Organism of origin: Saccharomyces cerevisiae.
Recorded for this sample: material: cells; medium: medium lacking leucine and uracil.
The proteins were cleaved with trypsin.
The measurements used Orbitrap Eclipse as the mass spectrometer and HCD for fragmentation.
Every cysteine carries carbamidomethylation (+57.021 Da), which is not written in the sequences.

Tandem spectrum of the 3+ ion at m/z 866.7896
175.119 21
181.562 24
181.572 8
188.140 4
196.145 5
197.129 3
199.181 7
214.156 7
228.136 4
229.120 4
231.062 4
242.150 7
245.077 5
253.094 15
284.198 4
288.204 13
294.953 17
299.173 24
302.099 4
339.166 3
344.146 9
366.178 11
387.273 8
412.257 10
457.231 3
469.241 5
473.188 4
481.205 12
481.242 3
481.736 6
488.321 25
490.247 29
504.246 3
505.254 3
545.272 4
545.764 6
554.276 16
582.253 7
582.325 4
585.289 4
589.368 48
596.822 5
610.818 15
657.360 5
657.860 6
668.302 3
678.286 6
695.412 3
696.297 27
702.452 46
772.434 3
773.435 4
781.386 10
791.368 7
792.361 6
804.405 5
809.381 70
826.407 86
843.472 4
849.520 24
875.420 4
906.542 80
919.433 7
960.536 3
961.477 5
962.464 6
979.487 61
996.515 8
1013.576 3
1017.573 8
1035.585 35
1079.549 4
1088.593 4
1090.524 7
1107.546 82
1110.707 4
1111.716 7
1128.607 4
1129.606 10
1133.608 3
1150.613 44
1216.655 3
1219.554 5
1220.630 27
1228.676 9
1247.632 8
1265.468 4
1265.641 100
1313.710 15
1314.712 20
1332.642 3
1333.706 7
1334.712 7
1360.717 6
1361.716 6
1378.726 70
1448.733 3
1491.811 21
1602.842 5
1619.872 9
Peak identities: y1 175.119; y2 288.204; y3 387.273; y4 488.321; y5 589.368; y6 702.452; y7 849.520; y8 906.542; y9 1035.585; y10 1150.613; y11 1265.641; y12 1378.726; y13 1491.811; y14 1619.872; b2 253.094; b3 366.178; b4 481.205; b5 582.253; b6 696.297; b7 809.381; b8 979.487; b8(2+) 490.247; b9 1107.546; b9(2+) 554.276; b10 1220.630; b10(2+) 610.818; b11 1333.706; b12 1448.733; b15(2+) 875.420; y9-18 1017.573; y11-18 1247.632; y12-18 1360.717; y14-17 1602.842; b6-18 678.286; b7-18 791.368; b7-17 792.361; b8-18 961.477; b8-17 962.464; b8-18(2+) 481.242; b8-17(2+) 481.736; b9-17 1090.524; b9-18(2+) 545.272; b9-17(2+) 545.764; a6 668.302; a7 781.386; a9 1079.549; internal QI-28 214.156; internal NL 228.136; internal LD 229.120; internal DD 231.062; internal QI 242.150; internal DE 245.077; internal LK(ac) 284.198; internal K(ac)Q 299.173; internal DEG 302.099; internal LDD 344.146; internal LK(ac)Q 412.257; internal ILDD 457.231; internal LDDE 473.188; b11 13C 1334.712; y12-18 13C 1361.716
Ranking:
1. DHLDTNLK(ac)QILDDEGFLTTVIR (0.98)
Modifications: acetylation on K8 | Elemental formula: C114H184N30O39 | Calculated monoisotopic mass: 2597.3337 Da | Share of listed intensity explained: 78% | Bond coverage: 20 of 21 | Protein's organism: Saccharomyces cerevisiae | Precursor neutral mass: 2597.347 Da